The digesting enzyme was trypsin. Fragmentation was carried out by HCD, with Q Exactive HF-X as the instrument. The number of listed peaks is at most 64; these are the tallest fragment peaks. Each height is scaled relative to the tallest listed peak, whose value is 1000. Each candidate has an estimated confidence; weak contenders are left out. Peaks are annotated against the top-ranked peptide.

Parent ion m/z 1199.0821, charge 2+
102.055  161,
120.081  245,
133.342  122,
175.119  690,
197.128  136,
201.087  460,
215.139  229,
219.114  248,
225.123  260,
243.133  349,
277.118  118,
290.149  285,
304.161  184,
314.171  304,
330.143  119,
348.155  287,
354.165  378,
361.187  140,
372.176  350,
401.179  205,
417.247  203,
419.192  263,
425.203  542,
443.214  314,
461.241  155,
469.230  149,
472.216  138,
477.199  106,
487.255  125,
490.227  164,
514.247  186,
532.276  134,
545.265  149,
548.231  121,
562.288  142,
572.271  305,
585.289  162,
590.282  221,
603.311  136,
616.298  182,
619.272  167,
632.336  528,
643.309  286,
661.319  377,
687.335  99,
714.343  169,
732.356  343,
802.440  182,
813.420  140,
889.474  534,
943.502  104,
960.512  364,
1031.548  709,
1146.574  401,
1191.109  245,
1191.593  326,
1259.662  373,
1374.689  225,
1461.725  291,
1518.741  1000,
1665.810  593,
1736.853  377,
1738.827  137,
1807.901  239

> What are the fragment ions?
1518.741,y14
1031.548,y9
175.119,y1
1665.810,y15
425.203,b4-H2O
889.474,y7
632.336,y5
201.087,internal EA
1146.574,y10
354.165,b3-H2O
661.319,b6
1736.853,y16
1259.662,y11
960.512,y8
372.176,b3
243.133,b2
732.356,b7
443.214,b4
572.271,b5-H2O
314.171,internal LEA
1461.725,y13
348.155,internal EAF
643.309,b6-H2O
290.149,internal AFA
419.192,internal EAFA
225.123,b2-H2O
219.114,internal AF
120.081,immonium F
215.139,a2
1374.689,y12
590.282,b5
417.247,y3
304.161,y2
802.440,y6
714.343,b7-H2O
102.055,a1
461.241,internal LEAF
562.288,a5
361.187,internal AFAA
330.143,internal EAF-H2O

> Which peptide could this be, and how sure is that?
ELEAFAAFGSDLDAASK[+42.0106]SQLER
Estimated confidence: secure

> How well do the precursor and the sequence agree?
theoretical_mz=1199.0821; error=0.0 ppm.